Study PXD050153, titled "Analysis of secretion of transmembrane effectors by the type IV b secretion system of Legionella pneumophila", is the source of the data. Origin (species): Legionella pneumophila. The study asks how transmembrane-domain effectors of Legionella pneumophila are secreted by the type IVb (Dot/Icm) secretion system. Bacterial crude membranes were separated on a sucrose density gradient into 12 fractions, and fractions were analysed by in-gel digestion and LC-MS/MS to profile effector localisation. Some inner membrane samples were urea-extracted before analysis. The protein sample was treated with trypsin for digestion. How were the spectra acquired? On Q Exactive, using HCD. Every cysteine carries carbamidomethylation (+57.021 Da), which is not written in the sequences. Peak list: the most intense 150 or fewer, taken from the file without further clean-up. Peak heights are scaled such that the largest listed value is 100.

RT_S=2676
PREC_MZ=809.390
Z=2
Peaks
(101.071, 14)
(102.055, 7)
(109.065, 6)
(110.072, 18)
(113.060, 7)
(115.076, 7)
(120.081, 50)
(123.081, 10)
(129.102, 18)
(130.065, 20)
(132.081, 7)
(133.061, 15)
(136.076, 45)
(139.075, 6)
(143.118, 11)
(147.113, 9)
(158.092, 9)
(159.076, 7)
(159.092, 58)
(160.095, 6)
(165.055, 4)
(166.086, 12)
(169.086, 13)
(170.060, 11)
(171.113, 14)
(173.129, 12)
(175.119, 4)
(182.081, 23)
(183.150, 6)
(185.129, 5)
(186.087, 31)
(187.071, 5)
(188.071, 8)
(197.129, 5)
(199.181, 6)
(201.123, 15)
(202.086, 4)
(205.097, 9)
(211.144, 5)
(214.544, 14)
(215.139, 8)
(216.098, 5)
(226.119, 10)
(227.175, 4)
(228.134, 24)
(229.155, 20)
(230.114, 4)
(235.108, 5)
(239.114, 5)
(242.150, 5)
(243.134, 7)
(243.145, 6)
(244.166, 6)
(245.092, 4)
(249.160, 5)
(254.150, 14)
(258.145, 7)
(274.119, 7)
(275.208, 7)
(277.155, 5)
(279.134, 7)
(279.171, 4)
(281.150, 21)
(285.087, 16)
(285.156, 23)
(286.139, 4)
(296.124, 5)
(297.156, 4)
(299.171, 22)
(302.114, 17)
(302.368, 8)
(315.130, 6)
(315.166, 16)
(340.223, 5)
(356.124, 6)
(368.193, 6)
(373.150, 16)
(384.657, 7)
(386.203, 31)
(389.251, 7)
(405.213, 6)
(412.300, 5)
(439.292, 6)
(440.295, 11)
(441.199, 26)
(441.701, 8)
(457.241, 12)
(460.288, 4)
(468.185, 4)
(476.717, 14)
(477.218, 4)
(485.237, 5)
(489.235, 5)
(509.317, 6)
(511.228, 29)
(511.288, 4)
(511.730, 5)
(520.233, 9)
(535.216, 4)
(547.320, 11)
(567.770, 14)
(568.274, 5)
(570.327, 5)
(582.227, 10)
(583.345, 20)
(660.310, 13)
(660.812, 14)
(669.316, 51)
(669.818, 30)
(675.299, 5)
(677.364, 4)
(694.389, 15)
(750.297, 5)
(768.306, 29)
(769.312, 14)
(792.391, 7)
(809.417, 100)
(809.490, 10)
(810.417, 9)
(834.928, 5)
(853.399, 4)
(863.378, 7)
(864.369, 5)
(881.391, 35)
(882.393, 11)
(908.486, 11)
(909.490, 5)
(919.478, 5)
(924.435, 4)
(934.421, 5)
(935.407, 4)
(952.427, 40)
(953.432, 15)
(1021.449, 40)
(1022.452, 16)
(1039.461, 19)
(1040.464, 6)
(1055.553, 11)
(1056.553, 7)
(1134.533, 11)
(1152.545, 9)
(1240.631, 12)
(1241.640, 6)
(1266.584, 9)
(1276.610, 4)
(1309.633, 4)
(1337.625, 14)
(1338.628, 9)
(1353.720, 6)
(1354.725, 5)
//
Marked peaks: Imm-H at 110.072, Imm-Y at 136.076, internal AV-CO at 143.118, internal NA-CO at 158.092, internal AS at 159.076, Imm-W at 159.092, Imm-W+i at 160.095, internal AV at 171.113, internal SI-CO at 173.129, y1 at 182.081, internal LA at 185.129, internal NA at 186.087, internal SI at 201.123, internal TN at 216.098, internal IN at 228.134, b2 at 239.114, y2 at 281.150, internal NAV at 285.156, internal SIN-H2O at 297.156, internal INA at 299.171, internal SIN at 315.166, internal ASIN at 386.203, b7²⁺ at 441.199, b7²⁺+i at 441.701, b4 at 468.185, b8²⁺ at 476.717, b8²⁺+i at 477.218, b9-H2O²⁺ at 511.228, b9-H2O²⁺+i at 511.730, b9²⁺ at 520.233, b10-H2O²⁺ at 567.770, b10-H2O²⁺+i at 568.274, b5 at 582.227, b12-H2O²⁺ at 660.310, b12-H2O²⁺+i at 660.812, b12²⁺ at 669.316, b12²⁺+i at 669.818, b6-H2O at 750.297, b6 at 768.306, b6+i at 769.312, a7 at 853.399, b7-H2O at 863.378, b7-NH3 at 864.369, b7 at 881.391, b7+i at 882.393, a8 at 924.435, b8-H2O at 934.421, b8-NH3 at 935.407, b8 at 952.427, b8+i at 953.432, b9-H2O at 1021.449, b9-H2O+i at 1022.452, b9 at 1039.461, b9+i at 1040.464, b10-H2O at 1134.533, b10 at 1152.545, b11 at 1266.584, a12 at 1309.633, b12 at 1337.625, b12+i at 1338.628
Proposed peptides:
1. HTNDNWLASINAVY, very strong
Modifications: none | Molecular formula: C72H104N20O23 | Calculated monoisotopic mass: 1616.7583 Da | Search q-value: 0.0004 | Peptide ends: one end was not made by the enzyme | Residues whose order the peaks leave open: H1-T2, N3-D4